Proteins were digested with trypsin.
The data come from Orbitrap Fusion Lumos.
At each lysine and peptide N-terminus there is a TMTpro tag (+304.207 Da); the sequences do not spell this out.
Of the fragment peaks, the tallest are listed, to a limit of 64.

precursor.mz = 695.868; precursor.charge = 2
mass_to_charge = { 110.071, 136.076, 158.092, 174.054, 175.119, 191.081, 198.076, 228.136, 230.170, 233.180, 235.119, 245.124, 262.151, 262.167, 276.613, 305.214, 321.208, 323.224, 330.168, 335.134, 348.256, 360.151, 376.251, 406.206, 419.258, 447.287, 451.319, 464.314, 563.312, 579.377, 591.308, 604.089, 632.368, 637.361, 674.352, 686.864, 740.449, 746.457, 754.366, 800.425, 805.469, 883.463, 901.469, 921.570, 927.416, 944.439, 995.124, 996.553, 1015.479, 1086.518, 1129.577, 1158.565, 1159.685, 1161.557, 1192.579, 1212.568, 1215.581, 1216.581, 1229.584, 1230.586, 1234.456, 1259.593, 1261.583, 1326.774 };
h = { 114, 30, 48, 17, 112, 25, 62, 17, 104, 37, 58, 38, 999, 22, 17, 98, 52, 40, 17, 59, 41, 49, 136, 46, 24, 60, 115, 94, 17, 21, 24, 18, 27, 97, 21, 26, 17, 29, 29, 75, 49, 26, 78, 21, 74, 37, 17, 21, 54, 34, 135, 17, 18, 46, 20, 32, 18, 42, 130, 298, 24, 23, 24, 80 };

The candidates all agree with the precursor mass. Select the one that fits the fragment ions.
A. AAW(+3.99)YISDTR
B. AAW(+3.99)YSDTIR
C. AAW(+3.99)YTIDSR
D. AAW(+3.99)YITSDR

C

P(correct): 90%
Explained peaks: immonium Y = 136.076 | y1-NH3 = 158.092 | y1 = 175.119 | y2-NH3 = 245.124 | y2 = 262.151 | intact tag = 305.214 | a1 = 348.256 | y3-NH3 = 360.151 | b1 = 376.251 | b2 = 447.287 | y5 = 591.308 | b3 = 637.361 | parent-H2O(2+) = 686.864 | y6 = 754.366 | b4 = 800.425 | b5-H2O = 883.463 | b5 = 901.469 | y7-NH3 = 927.416 | y7 = 944.439 | b6-H2O = 996.553 | y8 = 1015.479 | b7 = 1129.577